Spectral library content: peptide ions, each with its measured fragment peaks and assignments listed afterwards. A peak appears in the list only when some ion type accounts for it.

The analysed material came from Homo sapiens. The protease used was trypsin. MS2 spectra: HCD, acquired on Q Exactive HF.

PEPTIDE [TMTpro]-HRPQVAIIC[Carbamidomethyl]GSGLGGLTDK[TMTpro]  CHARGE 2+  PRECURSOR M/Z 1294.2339
305.214, 220 (whole tag); 414.278, 38 (a1); 442.273, 102 (b1); 451.320, 999 (y1); 566.347, 240 (y2); 581.348, 98 (b2-NH3); 598.375, 240 (b2); 667.395, 292 (y3); 780.480, 76 (y4); 790.938, 51 (b12++);
823.488, 38 (b4); 837.501, 121 (y5); 894.521, 251 (y6); 904.499, 58 (b15++); 922.558, 57 (b5); 993.594, 70 (b6); 1007.604, 51 (y7); 1064.626, 113 (y8); 1069.080, 127 (b18++); 1078.684, 105 (a7);
1106.676, 119 (b7); 1151.657, 50 (y9); 1191.766, 116 (a8); 1208.683, 98 (y10); 1219.760, 140 (b8); 1285.232, 205 (precursor-H2O++); 1368.714, 127 (y11); 1379.790, 51 (b9); 1436.809, 44 (b10); 1481.796, 75 (y12);
1495.847, 43 (a11); 1523.847, 46 (b11); 1580.864, 47 (b12); 1665.947, 137 (a13); 1693.949, 96 (b13); 1750.972, 48 (b14); 1807.990, 42 (b15); 1893.084, 85 (a16); 1921.083, 56 (b16); 1990.101, 74 (y17);
2120.131, 38 (b18-NH3); 2137.154, 542 (b18)
Assignment confidence: firm

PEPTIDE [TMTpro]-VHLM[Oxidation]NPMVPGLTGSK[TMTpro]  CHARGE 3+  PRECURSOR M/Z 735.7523
155.082, 194 (int(PG)); 201.106, 54 (int(PM-CO)); 212.103, 37 (int(NP)); 229.101, 107 (int(PM)); 268.166, 96 (int(PGL)); 271.175, 107 (b2++); 305.215, 105 (whole tag); 327.717, 121 (b3++); 343.144, 39 (int(NPM)); 401.234, 248 (b4++);
404.283, 143 (b1); 449.251, 51 (b5-H2O++); 451.320, 234 (y1); 458.256, 999 (b5++); 482.294, 169 (y7++); 506.783, 896 (b6++); 513.348, 58 (a2); 538.353, 164 (y2); 541.343, 276 (b2); 563.790, 61 (b7-NH3++);
572.303, 259 (b7++); 595.374, 385 (y3); 621.836, 37 (b8++); 626.432, 38 (a3); 654.427, 159 (b3); 696.423, 404 (y4); 801.463, 113 (b4); 851.508, 102 (b5-CH4SO); 866.529, 135 (y6); 915.506, 143 (b5);
945.571, 60 (y7-H2O); 963.581, 856 (y7); 1062.658, 41 (y8); 1079.600, 39 (b7-CH4SO); 1143.600, 60 (b7); 1242.661, 40 (b8)
Assignment confidence: firm